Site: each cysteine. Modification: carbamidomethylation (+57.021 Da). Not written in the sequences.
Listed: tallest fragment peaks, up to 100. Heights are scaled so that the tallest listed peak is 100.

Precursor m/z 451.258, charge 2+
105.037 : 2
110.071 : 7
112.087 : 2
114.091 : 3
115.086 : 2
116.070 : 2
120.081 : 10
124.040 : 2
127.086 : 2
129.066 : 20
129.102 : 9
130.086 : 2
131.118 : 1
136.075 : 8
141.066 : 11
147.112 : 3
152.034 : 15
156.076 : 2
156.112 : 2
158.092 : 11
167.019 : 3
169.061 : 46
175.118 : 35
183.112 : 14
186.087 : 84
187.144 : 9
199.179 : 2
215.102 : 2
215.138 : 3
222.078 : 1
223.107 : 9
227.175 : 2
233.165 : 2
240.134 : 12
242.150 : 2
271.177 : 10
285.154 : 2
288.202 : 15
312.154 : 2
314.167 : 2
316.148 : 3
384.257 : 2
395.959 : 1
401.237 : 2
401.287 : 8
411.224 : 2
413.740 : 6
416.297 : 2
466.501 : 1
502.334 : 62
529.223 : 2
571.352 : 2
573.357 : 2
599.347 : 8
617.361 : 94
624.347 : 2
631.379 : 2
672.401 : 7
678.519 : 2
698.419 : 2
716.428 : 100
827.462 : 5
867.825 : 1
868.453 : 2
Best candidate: GQVDTLLR
ID confidence: 99%
Other contenders: none
Monoisotopic mass: 900.5029 Da | Backbone bonds with an ion: 6 of 7 | Source protein: Protein Niban 3 (NIBAN3, Q86XR2) | Position in protein: 50-57 | Protein's organism: Homo sapiens
Assignments:
imm(R-NH3): 112.087
a2: 158.092
b2-NH3: 169.061
y1: 175.118
b2: 186.087
internal-TL-CO: 187.144
internal-LL-CO: 199.179
internal-VD: 215.102
internal-TL: 215.138
internal-LL: 227.175
y2-NH3: 271.177
b3: 285.154
y2: 288.202
internal-VDT: 316.148
y3-NH3: 384.257
y3: 401.287
y7-H2O++: 413.740
y4: 502.334
y5-H2O: 599.347
y5: 617.361
y6-H2O: 698.419
y6: 716.428
y7-NH3: 827.462

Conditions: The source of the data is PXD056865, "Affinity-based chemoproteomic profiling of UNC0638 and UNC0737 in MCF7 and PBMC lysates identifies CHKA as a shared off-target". This sample is of Homo sapiens origin. The sample: strain: peripheral blood mononuclear cells; material: whole cell lysate; extract: affinity pull-down on immobilised UNC0965 (biotinylated UNC0638). Proteins were cut into peptides with trypsin. Source instrument: Q Exactive. These are deconvoluted peaks, so an ion of higher charge, the precursor included, can appear at its 1+ m/z.